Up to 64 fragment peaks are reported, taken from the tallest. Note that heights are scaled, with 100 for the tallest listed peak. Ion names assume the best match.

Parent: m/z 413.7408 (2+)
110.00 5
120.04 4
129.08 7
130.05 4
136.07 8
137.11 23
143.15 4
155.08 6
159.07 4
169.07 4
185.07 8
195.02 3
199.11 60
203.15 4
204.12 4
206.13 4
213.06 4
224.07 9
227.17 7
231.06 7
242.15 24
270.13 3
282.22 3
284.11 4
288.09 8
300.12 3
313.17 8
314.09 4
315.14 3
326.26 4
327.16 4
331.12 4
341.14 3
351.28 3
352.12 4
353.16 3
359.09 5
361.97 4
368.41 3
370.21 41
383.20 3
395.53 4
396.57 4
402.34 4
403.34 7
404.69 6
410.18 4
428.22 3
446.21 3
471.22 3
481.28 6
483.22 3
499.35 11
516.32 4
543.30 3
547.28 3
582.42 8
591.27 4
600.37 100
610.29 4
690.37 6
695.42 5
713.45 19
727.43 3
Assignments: 137.11: y1-H2O | 155.08: y1 | 199.11: a2 | 224.07: y2-H2O | 227.17: b2 | 242.15: y2 | 313.17: y3 | 370.21: y4 | 481.28: y5-H2O | 499.35: y5 | 600.37: y6 | 695.42: y7-H2O | 713.45: y7
Call: LITEGASK(+8.01) (prob. 0.99)
Modified residues: a heavy SILAC label on K8
Matched intensity: 59%
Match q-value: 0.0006
Source protein: Isocitrate dehydrogenase [NAD] subunit alpha, mitochondrial (IDH3A, P50213)
Measured neutral mass: 825.467 Da

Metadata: The sample was sourced from Homo sapiens. The sample: strain: HEK293 Flp-In T-REx; material: whole cell lysate; medium: SILAC DMEM high glucose with 10% dialyzed FBS; time: 72 h after siRNA transfection; silac mix: TRABD siRNA versus non-targeting siRNA. The digesting enzyme was trypsin. The instrument in this experiment was Orbitrap Ascend; ions were fragmented by HCD. Fragment masses are of low resolution, good to about 0.5 m/z.